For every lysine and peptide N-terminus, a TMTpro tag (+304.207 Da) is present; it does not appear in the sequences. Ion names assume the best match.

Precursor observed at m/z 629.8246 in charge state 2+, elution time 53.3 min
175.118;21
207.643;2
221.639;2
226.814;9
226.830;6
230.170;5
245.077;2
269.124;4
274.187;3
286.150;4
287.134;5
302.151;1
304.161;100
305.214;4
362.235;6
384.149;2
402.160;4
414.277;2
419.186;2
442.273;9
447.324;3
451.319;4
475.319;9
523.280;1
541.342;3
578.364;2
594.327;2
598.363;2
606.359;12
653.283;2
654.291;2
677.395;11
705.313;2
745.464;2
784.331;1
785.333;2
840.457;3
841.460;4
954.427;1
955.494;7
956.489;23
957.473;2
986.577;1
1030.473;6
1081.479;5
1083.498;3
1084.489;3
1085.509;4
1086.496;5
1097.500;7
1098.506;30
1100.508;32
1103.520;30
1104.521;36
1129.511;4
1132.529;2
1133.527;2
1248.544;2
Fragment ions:
175.118  y1
304.161  y2
419.186  y3
653.283  y5
784.331  y6
362.235  b1
475.319  b2
606.359  b3
677.395  b4
840.457  b5
955.494  b6
286.150  y2-H2O
287.134  y2-NH3
402.160  y3-NH3
447.324  a2
578.364  a3
245.077  internal-DE
305.214  cleaved tag
Best match: GLMAYDER
Certainty: very high, 99%
Molecular formula: C48[13C]7H88N12[15N]2O17S; Calculated monoisotopic mass: 1257.6348 Da; Matched intensity: 43%; Cleavages seen: 7 of 7; Source protein: Putative Zn-dependent protease (tldD, Q6MPA1); Residues: 160-167; Taxon: Bdellovibrio bacteriovorus; Neutral mass: 1257.635 Da; Order taken from the database: none

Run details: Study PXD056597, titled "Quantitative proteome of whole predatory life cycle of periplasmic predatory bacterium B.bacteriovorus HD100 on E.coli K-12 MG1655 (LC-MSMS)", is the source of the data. The sample analysed here came from Bdellovibrio bacteriovorus HD100. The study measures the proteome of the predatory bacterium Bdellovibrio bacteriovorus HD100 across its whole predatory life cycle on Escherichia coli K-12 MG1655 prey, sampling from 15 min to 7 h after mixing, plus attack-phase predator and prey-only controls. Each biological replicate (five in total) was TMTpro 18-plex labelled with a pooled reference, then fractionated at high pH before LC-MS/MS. Recorded for this sample: strain: HD100 and K-12 MG1655; material: cell pellet; genotype: wild type; medium: Ca/HEPES buffer. Proteins were proteolysed with trypsin. The measurements were made on Orbitrap Fusion Lumos.